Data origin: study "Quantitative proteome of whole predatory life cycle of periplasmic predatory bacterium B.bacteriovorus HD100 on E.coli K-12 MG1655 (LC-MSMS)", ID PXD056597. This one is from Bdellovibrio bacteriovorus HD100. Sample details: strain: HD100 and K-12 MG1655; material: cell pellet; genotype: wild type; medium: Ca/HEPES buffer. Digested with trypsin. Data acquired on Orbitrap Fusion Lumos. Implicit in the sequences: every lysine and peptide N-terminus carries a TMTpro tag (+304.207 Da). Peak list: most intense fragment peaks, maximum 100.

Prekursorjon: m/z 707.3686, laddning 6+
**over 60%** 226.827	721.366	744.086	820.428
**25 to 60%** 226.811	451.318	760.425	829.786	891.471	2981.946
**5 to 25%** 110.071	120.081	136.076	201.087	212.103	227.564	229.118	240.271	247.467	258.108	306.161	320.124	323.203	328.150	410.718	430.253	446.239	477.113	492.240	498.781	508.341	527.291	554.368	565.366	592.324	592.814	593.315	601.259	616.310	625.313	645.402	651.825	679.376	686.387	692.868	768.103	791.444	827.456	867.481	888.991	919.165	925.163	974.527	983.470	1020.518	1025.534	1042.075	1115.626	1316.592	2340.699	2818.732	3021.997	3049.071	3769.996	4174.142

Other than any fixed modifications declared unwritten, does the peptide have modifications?
No modification to report.

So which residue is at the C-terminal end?
Residue: lysine (K).

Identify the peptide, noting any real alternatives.
TADEVAEQTAFGDLDAAPVTRPPVVTVMGHVDHGK
Conf.: 0.90

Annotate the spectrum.
110.071 imm H, 120.081 imm F, 201.087 int. AE, 229.118 int. EV, 258.108 int. EQ, 320.124 int. FGD, 323.203 y_3²⁺, 430.253 y_5²⁺, 451.318 y_1, 498.781 y_6²⁺, 508.341 y_2, 527.291 y_7²⁺, 592.324 b_3, 592.814 y_8²⁺, 645.402 y_3, 692.868 y_10²⁺, 721.366 b_4, 744.086 y_18³⁺, 760.425 y_4, 791.444 y_20³⁺, 820.428 b_5, 829.786 y_21³⁺, 867.481 y_22³⁺, 888.991 y_14²⁺, 891.471 b_6, 1020.518 b_7, 1115.626 y_18²⁺

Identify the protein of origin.
Translation initiation factor IF-2 (infB, Q6MMS6), residues 450 to 484.

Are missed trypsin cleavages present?
None were missed.

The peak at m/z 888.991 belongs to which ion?
Identity of m/z 888.991: y_14²⁺ - the last 14 residues (PPVVTVMGHVDHGK), charge 2+.